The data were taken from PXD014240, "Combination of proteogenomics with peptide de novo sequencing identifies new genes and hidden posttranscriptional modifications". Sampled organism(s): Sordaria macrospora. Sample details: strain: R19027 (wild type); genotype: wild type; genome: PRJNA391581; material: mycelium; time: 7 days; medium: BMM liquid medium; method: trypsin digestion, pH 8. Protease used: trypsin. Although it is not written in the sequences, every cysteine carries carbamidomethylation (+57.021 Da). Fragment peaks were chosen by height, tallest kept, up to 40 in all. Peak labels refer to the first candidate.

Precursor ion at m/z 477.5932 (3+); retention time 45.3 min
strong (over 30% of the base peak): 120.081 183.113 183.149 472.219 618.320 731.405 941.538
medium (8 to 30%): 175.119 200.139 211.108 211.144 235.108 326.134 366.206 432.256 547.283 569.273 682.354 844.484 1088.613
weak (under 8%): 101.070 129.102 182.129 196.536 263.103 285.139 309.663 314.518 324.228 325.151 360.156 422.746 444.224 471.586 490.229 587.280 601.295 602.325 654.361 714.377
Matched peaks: 175.119 y1 +R, 432.256 y3 +KE, 547.283 y4 +D, 618.320 y5 +A, 309.663 y5^2, 731.405 y6 +I, 366.206 y6^2, 844.484 y7 +I, 422.746 y7^2, 941.538 y8 +P, 1088.613 y9 +F, 602.325 y10^2 +D, 490.229 b4, 587.280 b5 +P, 601.295 y5-NH3, 714.377 y6-NH3, 211.108 b2-NH3, 325.151 b3-H2O, 326.134 b3-NH3, 472.219 b4-H2O, 569.273 b5-H2O, 682.354 b6-H2O, 101.070 a1, 200.139 a2, 471.586 prec-H2O^3, 183.149 PI-CO internal, 211.144 PI internal, 235.108 DF-CO internal, 263.103 DF internal, 324.228 PII internal, 360.156 DFP internal, 120.081 Imm-F
Rank 1: QVDFPIIADKER
ID confidence: very high
Other candidates: none found
Elemental formula: C64H103N17O20; Calculated mass: 1429.7565 Da; Matched intensity: 89%; Bonds covered: 9 of 11; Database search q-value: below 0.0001; Taxon: Sordaria macrospora; Observed mass: 1429.758 Da; Peptide ends: one end was not made by the enzyme; Order not shown by the fragments: Q1-V2, K10-E11